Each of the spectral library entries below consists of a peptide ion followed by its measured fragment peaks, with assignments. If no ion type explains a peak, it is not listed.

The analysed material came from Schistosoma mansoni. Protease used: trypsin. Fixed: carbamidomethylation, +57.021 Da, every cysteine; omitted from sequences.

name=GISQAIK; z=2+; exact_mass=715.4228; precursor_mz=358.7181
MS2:
    m/z=60.045 | rel=25 | label=imm. S
    m/z=84.081 | rel=68 | label=imm. K-NH3
    m/z=86.097 | rel=560 | label=imm. L/I
    m/z=129.102 | rel=105 | label=y1-H2O
    m/z=130.086 | rel=64 | label=y1-NH3
    m/z=143.118 | rel=999 | label=a2
    m/z=147.113 | rel=115 | label=y1
    m/z=171.113 | rel=86 | label=b2
    m/z=173.128 | rel=95 | label=internal-IS-CO
    m/z=201.123 | rel=26 | label=internal-IS
    m/z=216.098 | rel=181 | label=internal-SQ
    m/z=242.187 | rel=12 | label=y2-H2O
    m/z=260.196 | rel=87 | label=y2
    m/z=287.134 | rel=385 | label=internal-SQA
    m/z=331.234 | rel=80 | label=y3
    m/z=400.219 | rel=35 | label=internal-ISQA
    m/z=442.266 | rel=31 | label=y4-NH3
    m/z=459.292 | rel=13 | label=y4
    m/z=546.325 | rel=446 | label=y5
//
Estimated probability: 99%